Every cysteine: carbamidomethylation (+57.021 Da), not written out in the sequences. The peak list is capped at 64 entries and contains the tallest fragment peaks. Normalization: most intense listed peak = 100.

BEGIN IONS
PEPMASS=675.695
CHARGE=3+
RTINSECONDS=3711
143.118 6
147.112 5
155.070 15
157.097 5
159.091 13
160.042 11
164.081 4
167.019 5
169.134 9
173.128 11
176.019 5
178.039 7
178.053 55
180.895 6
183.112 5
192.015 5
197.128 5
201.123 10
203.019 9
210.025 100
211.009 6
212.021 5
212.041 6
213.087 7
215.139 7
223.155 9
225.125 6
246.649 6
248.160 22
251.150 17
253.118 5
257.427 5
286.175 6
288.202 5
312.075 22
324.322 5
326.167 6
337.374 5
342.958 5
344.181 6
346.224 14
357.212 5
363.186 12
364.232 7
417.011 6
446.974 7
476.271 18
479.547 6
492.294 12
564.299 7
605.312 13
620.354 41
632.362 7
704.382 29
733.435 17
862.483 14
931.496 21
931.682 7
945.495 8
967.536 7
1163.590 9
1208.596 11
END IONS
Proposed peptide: HILQQLETMNIVELDTK, 99%
Modified residues: none | Explained intensity: 36% | Bond coverage: 13 of 16 | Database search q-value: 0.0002 | Measured neutral mass: 2024.063 Da | Stretches of unproven order: H1-I2, T8-N10
Marked peaks: {"y1": 147.112, "y2": 248.160, "y3": 363.186, "y4": 476.271, "y5": 605.312, "y6": 704.382, "y10": 1163.590, "b2": 251.150, "b3": 364.232, "b4": 492.294, "b4²⁺": 246.649, "b5": 620.354, "b6": 733.435, "b7": 862.483, "b10": 1208.596, "y6-NH3²⁺": 344.181, "b3-H2O": 346.224, "a2": 223.155}

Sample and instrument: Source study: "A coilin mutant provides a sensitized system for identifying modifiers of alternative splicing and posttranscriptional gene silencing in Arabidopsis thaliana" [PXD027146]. Organism: Arabidopsis thaliana. Sample details: strain: Col-0; material: seedlings; time: 2 weeks old. The protease here was trypsin. Run on Q Exactive, fragmented with HCD.